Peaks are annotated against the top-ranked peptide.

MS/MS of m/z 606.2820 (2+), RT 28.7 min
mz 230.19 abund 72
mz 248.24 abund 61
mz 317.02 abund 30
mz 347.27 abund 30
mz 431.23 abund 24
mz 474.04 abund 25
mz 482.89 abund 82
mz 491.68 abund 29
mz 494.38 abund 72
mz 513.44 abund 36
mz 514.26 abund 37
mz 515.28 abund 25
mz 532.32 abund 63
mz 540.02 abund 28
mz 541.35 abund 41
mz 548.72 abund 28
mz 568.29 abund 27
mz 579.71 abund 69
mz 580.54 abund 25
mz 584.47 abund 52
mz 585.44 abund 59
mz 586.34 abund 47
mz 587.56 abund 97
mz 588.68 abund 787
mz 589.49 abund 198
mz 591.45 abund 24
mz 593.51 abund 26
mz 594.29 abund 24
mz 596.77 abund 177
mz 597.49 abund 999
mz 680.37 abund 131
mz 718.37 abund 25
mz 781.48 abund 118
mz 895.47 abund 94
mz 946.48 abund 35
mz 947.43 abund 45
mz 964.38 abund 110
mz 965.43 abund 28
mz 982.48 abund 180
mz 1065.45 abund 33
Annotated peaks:
248.24 y2
347.27 y3
494.38 y4
680.37 y6
781.48 y7
895.47 y8
982.48 y9
548.72 y10(2+)
317.02 b3
431.23 b4
532.32 b5
718.37 b7
964.38 b9
1065.45 b10
591.45 y5-18
482.89 y9-18(2+)
514.26 b5-18
946.48 b9-18
947.43 b9-17
597.49 parent-18(2+)
Likeliest peptide: DNSNTADFVTK
Posterior probability: 99%
Mods: none
Chemical formula: C50H78N14O21
Calculated monoisotopic mass: 1210.5466 Da
Precursor error: +2.4 ppm
Bond coverage: 9 of 10
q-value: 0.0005

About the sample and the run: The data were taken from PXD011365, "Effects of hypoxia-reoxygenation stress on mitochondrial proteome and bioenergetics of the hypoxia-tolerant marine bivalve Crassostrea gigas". Species: Magallana gigas. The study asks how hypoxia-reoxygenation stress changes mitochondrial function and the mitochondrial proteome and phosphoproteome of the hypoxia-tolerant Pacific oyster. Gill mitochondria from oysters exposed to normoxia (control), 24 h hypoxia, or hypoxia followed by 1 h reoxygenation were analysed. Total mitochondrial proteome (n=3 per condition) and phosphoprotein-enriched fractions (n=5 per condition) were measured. Recorded for this sample: material: gill mitochondria. Proteins were digested with trypsin. Ion dissociation was performed by CID. Fragment masses are of low resolution, good to about 0.5 m/z.